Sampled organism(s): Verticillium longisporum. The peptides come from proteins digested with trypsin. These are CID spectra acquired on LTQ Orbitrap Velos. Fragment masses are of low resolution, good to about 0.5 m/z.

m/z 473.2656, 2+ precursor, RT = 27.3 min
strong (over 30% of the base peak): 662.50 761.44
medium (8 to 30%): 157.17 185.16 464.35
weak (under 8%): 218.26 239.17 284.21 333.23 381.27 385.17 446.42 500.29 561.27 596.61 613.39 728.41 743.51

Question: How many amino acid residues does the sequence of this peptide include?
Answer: 9 amino acid residues.

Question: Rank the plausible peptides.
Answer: AIVTDLDAK (secure)

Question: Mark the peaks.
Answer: 218.26 (y2+); 333.23 (y3+); 561.27 (y5+); 662.50 (y6+); 761.44 (y7+); 381.27 (y7++); 185.16 (b2+); 284.21 (b3+); 385.17 (b4+); 500.29 (b5+); 613.39 (b6+); 728.41 (b7+); 743.51 (y7-H2O+); 157.17 (a2+); 464.35 (precursor-H2O++)